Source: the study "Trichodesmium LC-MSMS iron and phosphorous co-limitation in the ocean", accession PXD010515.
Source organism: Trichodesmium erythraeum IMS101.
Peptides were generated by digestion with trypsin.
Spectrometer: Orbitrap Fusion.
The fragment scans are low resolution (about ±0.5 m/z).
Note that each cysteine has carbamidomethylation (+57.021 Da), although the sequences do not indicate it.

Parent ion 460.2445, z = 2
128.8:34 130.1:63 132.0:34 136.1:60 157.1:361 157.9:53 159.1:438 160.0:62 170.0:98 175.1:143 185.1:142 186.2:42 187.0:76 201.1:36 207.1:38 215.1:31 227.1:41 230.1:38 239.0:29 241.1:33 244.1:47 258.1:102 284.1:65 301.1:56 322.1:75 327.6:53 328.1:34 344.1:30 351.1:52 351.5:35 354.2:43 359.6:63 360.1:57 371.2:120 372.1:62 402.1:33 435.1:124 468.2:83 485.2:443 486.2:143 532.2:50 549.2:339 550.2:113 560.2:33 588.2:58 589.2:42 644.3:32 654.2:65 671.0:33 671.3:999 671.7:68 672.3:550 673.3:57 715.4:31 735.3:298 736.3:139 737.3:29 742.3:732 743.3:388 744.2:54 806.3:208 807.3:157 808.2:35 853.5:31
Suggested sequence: IAWNLM[+15.9949]R - confident
Elemental formula: C41H66N12O10S
Theoretical neutral mass: 918.4746 Da
Protein's organism: Trichodesmium erythraeum
Measured neutral mass: 918.474 Da
Identified fragments: a2 or y1-18 at 157.1 | W immonium at 159.1 | y1 at 175.1 | b2 at 185.1 | y2 at 322.1 | b3 at 371.2 | y3 at 435.1 | b4-17 at 468.2 | b4 at 485.2 | b4 isotope at 486.2 | y4-17 at 532.2 | y4 at 549.2 | y4 isotope at 550.2 | y5 at 735.3 | y5 isotope at 736.3 | y6 at 806.3